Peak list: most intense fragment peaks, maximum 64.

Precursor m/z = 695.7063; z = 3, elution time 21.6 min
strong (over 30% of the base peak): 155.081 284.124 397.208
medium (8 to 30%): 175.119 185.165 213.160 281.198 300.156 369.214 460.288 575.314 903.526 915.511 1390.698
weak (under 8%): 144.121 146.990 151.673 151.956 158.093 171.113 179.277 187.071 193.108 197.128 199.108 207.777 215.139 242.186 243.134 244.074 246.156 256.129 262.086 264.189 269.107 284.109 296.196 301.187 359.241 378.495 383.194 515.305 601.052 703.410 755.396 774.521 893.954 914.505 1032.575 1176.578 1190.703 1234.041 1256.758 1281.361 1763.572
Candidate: GLKPGELPTC[Carbamidomethyl]ESLKDTIAR (0.99)
Modifications: carbamidomethylation on C10
Molecular formula: C89H153N25O30S
Precursor mass error: +1.7 ppm
Matched intensity: 60%
Cleavages seen: 11 of 18
Measured neutral mass: 2084.097 Da
Peak assignments: 158.093 y1-NH3, 171.113 b2, 175.119 y1, 246.156 y2, 281.198 b3-H2O, 284.124 internal PGE, 300.156 internal GEL, 359.241 y3, 397.208 internal PGEL, 460.288 y4, 575.314 y5, 703.410 y6, 893.954 y16++, 903.526 y8, 1032.575 y9, 1390.698 y12

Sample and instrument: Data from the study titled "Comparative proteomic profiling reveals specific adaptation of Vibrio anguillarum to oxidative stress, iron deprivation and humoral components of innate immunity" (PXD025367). The sample: organism: Vibrio anguillarum. Digestion protease: trypsin. For these measurements the instrument was Q Exactive and fragmentation was done by HCD.